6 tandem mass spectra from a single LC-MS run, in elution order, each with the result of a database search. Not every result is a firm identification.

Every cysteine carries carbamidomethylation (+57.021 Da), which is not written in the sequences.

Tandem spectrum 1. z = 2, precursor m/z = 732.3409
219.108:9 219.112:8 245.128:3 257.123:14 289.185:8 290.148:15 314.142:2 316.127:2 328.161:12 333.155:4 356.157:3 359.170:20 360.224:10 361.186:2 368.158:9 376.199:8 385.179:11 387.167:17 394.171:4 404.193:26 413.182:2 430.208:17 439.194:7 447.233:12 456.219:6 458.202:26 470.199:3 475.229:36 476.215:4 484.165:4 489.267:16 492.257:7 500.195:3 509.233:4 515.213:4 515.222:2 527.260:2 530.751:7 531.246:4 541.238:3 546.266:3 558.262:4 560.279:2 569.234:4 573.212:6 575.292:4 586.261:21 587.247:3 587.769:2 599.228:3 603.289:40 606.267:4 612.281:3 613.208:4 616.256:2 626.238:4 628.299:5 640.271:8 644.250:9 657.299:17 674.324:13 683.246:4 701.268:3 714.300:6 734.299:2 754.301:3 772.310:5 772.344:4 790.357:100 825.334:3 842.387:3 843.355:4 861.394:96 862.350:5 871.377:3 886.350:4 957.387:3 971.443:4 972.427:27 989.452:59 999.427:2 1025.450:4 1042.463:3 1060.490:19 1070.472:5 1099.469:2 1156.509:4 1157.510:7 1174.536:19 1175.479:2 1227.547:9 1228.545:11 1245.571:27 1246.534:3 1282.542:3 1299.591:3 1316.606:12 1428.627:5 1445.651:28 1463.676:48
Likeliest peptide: FAANAQAGEDEAAAK
Posterior probability: 0.99
Bonds covered: 11 of 14
Residues the ladder does not order: G8-D10, A14-K15
Peak assignments: 219.112 (b_2), 257.123 (int(AAN)), 289.185 (y_3), 290.148 (b_3), 328.161 (int(AANA)), 360.224 (y_4), 376.199 (a_4), 385.179 (int(ANAQ)), 387.167 (b_4-NH3), 404.193 (b_4), 447.233 (a_5), 458.202 (b_5-NH3), 475.229 (b_5), 489.267 (y_5), 530.751 (y_11++), 575.292 (a_6), 586.261 (b_6-NH3), 587.769 (y_12++), 603.289 (b_6), 657.299 (b_7-NH3), 674.324 (b_7), 772.344 (y_8-H2O), 790.357 (y_8), 842.387 (b_9-H2O), 843.355 (b_9-NH3), 861.394 (y_9), 971.443 (y_10-H2O), 972.427 (y_10-NH3), 989.452 (y_10), 1060.490 (y_11), 1156.509 (y_12-H2O), 1157.510 (y_12-NH3), 1174.536 (y_12), 1227.547 (y_13-H2O), 1228.545 (y_13-H2O isotope), 1245.571 (y_13), 1246.534 (b_13), 1299.591 (y_14-NH3), 1316.606 (y_14), 1463.676 (p)

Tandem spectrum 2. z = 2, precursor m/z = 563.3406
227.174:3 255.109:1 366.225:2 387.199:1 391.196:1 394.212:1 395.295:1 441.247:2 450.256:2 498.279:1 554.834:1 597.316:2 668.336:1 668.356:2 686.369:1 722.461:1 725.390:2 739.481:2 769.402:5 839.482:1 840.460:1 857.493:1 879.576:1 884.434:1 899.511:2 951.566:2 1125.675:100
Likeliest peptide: LILTAARPDR
Posterior probability: 0.90
Bonds covered: 3 of 9
Residues the ladder does not order: L3-R7, P8-D9
Peak assignments: 227.174 (b_2), 387.199 (y_3), 441.247 (y_8-H2O++), 450.256 (y_8++), 498.279 (y_9-NH3++), 554.834 (p-NH3++), 597.316 (y_5-NH3), 668.356 (y_6-NH3), 722.461 (b_7-NH3), 739.481 (b_7), 769.402 (y_7-NH3), 899.511 (y_8), 951.566 (b_9), 1125.675 (p)

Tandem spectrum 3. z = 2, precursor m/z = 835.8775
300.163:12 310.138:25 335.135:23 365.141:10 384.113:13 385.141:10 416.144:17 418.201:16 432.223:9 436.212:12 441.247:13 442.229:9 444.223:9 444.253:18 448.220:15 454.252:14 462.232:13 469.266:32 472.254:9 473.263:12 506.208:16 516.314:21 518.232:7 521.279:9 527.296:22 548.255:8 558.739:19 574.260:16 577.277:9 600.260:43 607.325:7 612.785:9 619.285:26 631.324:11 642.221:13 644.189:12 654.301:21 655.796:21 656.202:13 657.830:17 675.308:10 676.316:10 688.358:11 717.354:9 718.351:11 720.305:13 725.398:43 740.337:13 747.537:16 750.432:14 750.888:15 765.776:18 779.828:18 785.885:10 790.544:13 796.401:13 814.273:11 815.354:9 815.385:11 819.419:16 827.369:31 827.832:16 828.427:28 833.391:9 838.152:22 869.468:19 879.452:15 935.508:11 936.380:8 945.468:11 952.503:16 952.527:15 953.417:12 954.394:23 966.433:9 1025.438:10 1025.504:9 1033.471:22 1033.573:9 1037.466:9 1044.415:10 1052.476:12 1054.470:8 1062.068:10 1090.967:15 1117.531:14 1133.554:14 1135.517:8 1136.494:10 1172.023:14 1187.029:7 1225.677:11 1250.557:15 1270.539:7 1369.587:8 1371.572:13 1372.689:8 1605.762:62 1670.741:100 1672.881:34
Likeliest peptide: LWTAM(+15.99)VDYQEDQR
Posterior probability: 0.90
Bonds covered: 8 of 12
Residues the ladder does not order: L1-W2, Q9-E10, D11-R13
Peak assignments: 418.201 (y_3), 454.252 (b_4-H2O), 472.254 (b_4), 518.232 (y_8-NH3++), 600.260 (y_9++), 619.285 (b_5), 675.308 (y_5), 718.351 (b_6), 815.385 (b_7-H2O), 827.369 (p-NH3++), 833.391 (b_7), 936.380 (y_7-NH3), 1052.476 (y_8), 1270.539 (y_10), 1371.572 (y_11), 1670.741 (p)

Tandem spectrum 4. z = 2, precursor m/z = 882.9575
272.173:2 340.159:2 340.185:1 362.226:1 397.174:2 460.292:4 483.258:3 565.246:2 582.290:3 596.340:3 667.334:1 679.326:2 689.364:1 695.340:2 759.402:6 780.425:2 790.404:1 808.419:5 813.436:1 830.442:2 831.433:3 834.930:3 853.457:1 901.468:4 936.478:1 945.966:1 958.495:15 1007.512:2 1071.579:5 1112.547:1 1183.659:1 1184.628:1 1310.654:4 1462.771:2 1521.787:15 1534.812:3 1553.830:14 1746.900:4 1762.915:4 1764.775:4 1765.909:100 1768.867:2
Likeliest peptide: LEPNGAPVIDATLSDPR
Posterior probability: 0.90
Bonds covered: 4 of 16
Residues the ladder does not order: L1-P3, N4-A6, P7-D10, A11-D15, P16-R17
Peak assignments: 272.173 (y_2), 340.185 (b_3), 582.290 (b_6), 759.402 (y_7)

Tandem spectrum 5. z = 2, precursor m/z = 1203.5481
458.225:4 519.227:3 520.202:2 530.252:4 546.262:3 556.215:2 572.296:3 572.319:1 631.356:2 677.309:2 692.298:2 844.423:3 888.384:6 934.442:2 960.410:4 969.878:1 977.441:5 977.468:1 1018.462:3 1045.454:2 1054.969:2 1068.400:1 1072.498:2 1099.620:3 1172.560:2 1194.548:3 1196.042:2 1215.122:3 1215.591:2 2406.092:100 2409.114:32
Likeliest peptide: GLETGLSGFDEVEIAGADDPDNGK
Posterior probability: 0.60
Peak assignments: 458.225 (b_5), 530.252 (y_5), 844.423 (b_9-H2O), 888.384 (y_9), 977.468 (b_10), 1045.454 (y_21-NH3++), 1072.498 (y_11), 1194.548 (p-H2O++)

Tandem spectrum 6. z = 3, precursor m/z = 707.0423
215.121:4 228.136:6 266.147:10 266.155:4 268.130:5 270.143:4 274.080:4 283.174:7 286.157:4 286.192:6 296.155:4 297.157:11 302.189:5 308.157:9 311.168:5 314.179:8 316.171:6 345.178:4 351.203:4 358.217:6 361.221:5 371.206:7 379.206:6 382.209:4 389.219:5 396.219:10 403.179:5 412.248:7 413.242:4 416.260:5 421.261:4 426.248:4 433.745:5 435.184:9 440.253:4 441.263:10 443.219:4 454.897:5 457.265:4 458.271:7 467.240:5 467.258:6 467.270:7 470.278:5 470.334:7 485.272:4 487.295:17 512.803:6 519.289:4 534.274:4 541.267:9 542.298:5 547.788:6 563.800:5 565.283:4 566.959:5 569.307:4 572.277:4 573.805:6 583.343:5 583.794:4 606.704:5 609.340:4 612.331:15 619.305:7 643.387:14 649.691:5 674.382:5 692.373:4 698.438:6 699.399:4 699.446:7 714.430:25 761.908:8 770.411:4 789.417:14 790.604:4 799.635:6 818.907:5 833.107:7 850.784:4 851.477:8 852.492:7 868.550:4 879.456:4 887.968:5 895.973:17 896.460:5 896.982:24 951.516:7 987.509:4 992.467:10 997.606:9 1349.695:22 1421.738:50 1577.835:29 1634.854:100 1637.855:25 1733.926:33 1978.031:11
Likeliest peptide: AASVGVGGVAGAGAGWHAGVAVAAR
Posterior probability: 0.99
Bonds covered: 12 of 24
Residues the ladder does not order: A1-V4, G8-V9, A10-A14, G19-V20, V22-R25
Peak assignments: 228.136 (int(GVA)), 311.168 (b_4-H2O), 416.260 (y_4), 426.248 (y_9++), 467.258 (b_6-H2O), 470.278 (y_5-NH3), 485.272 (b_6), 487.295 (y_5), 519.289 (y_10++), 542.298 (b_7), 547.788 (y_11++), 643.387 (y_7), 714.430 (y_8), 789.417 (y_18++), 851.477 (y_9), 879.456 (b_12-H2O), 895.973 (y_21++), 1421.738 (y_16), 1577.835 (y_18), 1634.854 (y_19), 1733.926 (y_20)

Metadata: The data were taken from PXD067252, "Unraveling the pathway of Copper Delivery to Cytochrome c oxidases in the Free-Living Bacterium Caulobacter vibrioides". Source organism: Caulobacter vibrioides NA1000. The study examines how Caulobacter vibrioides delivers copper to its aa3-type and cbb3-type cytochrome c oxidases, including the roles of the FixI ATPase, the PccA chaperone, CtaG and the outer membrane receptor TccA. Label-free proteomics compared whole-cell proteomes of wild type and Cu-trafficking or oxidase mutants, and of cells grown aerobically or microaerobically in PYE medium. Washed cell pellets lysed by pressure disruption with 0.01% SDS; FASP with DTT/iodoacetamide and overnight trypsin digestion; nanoElute C18 25 cm nano-LC coupled to timsTOF Pro, DDA-PASEF, Mascot search. Sample details: strain: NA1000; material: whole cells. Digestion: trypsin. Acquisition was done on timsTOF Pro.